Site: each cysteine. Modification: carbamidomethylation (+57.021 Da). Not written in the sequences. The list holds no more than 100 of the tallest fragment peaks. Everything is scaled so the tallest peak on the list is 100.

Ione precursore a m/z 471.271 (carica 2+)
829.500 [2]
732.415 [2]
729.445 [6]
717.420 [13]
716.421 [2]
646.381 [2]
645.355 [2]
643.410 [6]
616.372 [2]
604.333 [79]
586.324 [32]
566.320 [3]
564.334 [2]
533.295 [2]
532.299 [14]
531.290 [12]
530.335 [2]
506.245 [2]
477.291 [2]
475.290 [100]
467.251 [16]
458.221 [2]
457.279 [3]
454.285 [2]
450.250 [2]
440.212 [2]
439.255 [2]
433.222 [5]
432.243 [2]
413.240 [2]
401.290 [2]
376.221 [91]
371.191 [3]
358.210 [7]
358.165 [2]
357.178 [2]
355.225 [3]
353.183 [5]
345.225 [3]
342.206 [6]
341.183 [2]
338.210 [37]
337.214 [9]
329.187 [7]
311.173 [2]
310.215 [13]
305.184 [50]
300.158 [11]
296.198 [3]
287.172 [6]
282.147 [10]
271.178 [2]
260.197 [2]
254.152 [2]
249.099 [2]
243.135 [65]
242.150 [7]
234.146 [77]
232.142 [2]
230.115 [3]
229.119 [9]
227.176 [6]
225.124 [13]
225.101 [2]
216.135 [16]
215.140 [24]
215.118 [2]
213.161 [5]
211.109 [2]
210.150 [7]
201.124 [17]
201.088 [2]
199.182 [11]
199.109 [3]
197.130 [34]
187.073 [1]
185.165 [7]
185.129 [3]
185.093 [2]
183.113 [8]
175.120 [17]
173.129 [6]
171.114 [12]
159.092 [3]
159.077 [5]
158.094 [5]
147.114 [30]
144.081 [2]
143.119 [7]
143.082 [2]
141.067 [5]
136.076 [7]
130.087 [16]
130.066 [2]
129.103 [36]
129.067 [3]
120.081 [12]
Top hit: [Gln->pyro-Glu]-QLLEVAASK (prob. 99%)
Modified residues: cyclisation to pyroglutamate on the N-terminus | Share of listed intensity explained: 80% | Bonds covered: 7 of 8 | Taxon: Arabidopsis thaliana | Observed mass: 940.527 Da | Order not fixed by the main ion series: Q1-L2
Fragment assignments:
y1 147.114
y2 234.146
y3 305.184
y4 376.221
y5 475.290
y6 604.333
y7 717.420
b2 225.124
b3 338.210
b4 467.251
b5 566.320
y1-H2O 129.103
y1-NH3 130.087
y2-H2O 216.135
y3-H2O 287.172
y4-H2O 358.210
y5-H2O 457.279
y6-H2O 586.324
a2 197.130
a3 310.215
a4 439.255
internal AS-H2O 141.067
internal AA 143.082
internal VA-CO 143.119
internal AS 159.077
internal VA 171.114
internal LL-CO 199.182
internal EV-CO 201.124
internal EV-H2O 211.109
internal LE-CO 215.140
internal LL 227.176
internal EV 229.119
internal AAS 230.115
internal VAA 242.150
internal LE 243.135
internal EVA-H2O 282.147
internal EVA 300.158
internal LEV 342.206
internal LEVA 413.240

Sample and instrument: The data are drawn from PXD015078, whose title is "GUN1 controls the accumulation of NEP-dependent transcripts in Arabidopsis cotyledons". Sampled organism(s): Arabidopsis thaliana. Peptides were produced with trypsin as the protease. Run on Q Exactive.